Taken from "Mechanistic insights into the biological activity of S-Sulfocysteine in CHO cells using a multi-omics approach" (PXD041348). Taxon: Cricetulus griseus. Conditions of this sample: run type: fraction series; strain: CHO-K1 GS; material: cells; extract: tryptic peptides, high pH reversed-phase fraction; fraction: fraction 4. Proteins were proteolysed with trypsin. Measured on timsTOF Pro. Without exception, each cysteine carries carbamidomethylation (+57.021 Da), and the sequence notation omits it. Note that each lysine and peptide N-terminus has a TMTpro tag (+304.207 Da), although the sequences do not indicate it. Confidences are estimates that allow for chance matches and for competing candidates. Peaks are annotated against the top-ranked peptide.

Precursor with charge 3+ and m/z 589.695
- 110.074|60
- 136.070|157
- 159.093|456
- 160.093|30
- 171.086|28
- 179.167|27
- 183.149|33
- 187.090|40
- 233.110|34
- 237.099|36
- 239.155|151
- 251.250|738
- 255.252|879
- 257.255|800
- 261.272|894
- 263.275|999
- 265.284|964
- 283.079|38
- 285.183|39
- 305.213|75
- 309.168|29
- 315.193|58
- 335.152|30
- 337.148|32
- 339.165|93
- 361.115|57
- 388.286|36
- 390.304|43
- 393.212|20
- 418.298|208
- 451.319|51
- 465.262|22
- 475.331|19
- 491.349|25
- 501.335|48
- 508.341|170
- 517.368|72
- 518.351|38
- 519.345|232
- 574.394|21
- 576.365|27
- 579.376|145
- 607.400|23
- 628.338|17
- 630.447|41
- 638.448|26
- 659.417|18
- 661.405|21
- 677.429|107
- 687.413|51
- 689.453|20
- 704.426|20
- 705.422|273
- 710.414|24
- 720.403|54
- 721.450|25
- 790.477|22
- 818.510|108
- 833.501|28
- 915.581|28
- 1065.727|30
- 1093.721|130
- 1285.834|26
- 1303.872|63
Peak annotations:
451.319  y1
508.341  y2
721.450  y4
418.298  b1
517.368  b2
630.447  b3
915.581  b6
704.426  y4-17
390.304  a1
305.213  tag ion
Rank 1: IVLLGDMNVGK
Reliability: high, 90%
Calculated monoisotopic mass: 1766.0621 Da | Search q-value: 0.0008 | Protein match: Ras-related protein Rab-20 (Rab20, G3I1T6) | Protein's organism: Cricetulus griseus | Observed mass: 1766.063 Da | Residues whose order the peaks leave open: L4-D6, N8-V9
Likely co-fragmented peptide: LTWLQNMAGK [z=3] - b2 519.345, y3 579.376, b3 705.422, y4 710.414, b4 818.510